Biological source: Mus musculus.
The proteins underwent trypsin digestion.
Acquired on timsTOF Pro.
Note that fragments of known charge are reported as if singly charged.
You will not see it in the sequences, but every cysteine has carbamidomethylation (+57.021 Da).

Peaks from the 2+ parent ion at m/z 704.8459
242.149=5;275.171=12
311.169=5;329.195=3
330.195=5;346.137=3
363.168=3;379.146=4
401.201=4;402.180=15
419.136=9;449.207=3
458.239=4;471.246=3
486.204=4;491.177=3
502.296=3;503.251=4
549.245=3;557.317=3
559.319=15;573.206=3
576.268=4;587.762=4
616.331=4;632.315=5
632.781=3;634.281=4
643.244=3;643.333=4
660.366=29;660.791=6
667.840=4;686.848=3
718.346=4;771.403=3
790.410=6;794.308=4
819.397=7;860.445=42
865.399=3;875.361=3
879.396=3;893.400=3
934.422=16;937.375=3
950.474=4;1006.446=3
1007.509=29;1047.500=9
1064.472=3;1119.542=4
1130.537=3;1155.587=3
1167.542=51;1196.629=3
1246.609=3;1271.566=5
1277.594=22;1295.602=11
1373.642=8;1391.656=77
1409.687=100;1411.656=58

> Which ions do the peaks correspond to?
275.171 = y2 | 502.296 = y4 | 559.319 = y5 | 660.366 = y6 | 860.445 = y8 | 1007.509 = y9 | 1167.542 = y10 | 1295.602 = y11 | 242.149 = b2 | 402.180 = b3 | 549.245 = b4 | 643.333 = y6-NH3 | 771.403 = y7-H2O | 1277.594 = y11-H2O | 379.146 = CFA internal

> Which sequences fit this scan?
1. IQCFAETGQVQK (confidence 0.99)

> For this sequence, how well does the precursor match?
Taking 704.8481 as the calculated m/z, the error equals -3.1 ppm.